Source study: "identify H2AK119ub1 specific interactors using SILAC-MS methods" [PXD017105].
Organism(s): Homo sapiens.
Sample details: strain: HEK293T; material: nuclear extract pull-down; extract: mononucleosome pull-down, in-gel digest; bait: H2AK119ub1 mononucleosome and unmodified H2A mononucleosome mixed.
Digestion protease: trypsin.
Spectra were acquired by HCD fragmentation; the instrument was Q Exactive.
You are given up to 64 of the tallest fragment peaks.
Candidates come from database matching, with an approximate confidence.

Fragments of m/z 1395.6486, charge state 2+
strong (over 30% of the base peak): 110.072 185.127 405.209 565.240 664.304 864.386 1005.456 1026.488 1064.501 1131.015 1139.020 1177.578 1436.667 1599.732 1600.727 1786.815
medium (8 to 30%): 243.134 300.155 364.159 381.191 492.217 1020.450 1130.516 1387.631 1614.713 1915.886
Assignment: LEGVDPEHQSVYC(+57.02)VLTVAEVC(+57.02)GYR(+10.01)
Estimated confidence: highly likely
Molecular formula: C114[13C]6H186N28[15N]4O40S2; Precursor error: -7.2 ppm; Bonds covered: 13 of 23; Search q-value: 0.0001; From protein: Lethal(3)malignant brain tumor-like protein 3 (L3MBTL3, Q96JM7); Location: 270-293; Taxon: Homo sapiens
Peak annotations:
110.072: immonium H
185.127: y1
243.134: b2
300.155: b3
364.159: int. PEH
405.209: y3
492.217: int. PEHQ
565.240: y4
664.304: y5
864.386: y7
1005.456: b9
1064.501: y9
1130.516: y19-NH3^2
1131.015: y19-NH3^2 13C
1139.020: y19^2
1177.578: y10
1436.667: y12
1599.732: y13
1600.727: y13 13C